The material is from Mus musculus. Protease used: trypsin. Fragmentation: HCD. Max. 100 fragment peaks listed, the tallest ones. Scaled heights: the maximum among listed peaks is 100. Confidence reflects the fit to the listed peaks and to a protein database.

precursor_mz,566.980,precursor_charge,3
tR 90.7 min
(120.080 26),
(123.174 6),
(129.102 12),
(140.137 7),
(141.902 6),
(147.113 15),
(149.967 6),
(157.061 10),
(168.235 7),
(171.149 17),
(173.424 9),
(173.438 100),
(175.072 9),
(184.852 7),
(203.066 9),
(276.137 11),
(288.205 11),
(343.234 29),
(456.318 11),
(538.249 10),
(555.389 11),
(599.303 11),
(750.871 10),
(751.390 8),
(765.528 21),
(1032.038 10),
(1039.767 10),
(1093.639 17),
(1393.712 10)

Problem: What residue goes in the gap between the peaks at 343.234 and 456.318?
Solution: Subtraction gives 113.084, which matches the residue mass of leucine or isoleucine (L/I) (113.084).

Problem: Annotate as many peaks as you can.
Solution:
  120.080 F immonium
  129.102 y1-18
  147.113 y1
  175.072 a2
  203.066 b2
  343.234 y3
  456.318 y4
  555.389 y5
  765.528 y7
  1093.639 y10

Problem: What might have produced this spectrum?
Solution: SDFQKPAC[Carbamidomethyl]PLVLPVK (prob. 99%)

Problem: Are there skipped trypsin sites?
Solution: There are none.

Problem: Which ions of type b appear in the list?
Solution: b2.

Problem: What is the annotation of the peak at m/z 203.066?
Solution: m/z 203.066 is assigned as b2, that is, the first 2 residues (SD), charge 1+.

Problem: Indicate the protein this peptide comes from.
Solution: Ciliary microtubule inner protein 6 (Cimip6, Q5SPV6), residues 103 to 117.